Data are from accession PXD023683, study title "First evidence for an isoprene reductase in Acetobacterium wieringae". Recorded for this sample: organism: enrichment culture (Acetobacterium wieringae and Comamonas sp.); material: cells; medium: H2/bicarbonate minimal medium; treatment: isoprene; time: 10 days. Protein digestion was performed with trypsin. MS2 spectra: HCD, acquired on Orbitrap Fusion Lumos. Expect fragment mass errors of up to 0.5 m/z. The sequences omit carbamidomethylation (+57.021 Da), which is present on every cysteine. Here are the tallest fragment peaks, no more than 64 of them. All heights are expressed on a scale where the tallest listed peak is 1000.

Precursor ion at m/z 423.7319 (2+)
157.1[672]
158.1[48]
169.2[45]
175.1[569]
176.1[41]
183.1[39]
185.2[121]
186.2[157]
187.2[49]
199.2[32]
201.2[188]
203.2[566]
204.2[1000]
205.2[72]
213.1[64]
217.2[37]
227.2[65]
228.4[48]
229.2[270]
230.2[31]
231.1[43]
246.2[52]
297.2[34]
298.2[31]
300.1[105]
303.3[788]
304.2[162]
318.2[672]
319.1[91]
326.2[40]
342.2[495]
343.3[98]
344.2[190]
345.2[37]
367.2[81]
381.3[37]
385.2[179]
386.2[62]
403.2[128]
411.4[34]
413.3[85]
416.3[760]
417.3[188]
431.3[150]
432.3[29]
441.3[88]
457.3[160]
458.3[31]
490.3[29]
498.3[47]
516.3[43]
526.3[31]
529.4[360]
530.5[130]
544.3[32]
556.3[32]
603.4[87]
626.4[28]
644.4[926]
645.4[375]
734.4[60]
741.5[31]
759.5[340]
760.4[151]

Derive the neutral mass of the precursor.
Mass (neutral) 845.449 Da, computed as (m/z − 1.00728) × 2.

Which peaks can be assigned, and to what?
175.1: a2; 185.2: b2-H2O; 186.2: y2-H2O; 203.2: b2; 204.2: y2; 300.1: b3-H2O; 303.3: y3; 318.2: b3; 403.2: a4; 413.3: b4-H2O; 416.3: y4; 417.3: y4 isotope; 431.3: b4; 432.3: b4 isotope; 516.3: a5; 526.3: b5-H2O; 529.4: y5; 530.5: y5 isotope; 544.3: b5; 644.4: y6; 645.4: y6 isotope; 741.5: y7-H2O; 759.5: y7; 760.4: y7 isotope

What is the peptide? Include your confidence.
SDDILVGK (99%)

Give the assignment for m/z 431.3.
The peak at m/z 431.3 comes from b4, that is, the first 4 residues (SDDI), charge 1+.

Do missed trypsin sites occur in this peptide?
No site was missed.

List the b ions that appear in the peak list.
b2, b3, b4 and b5.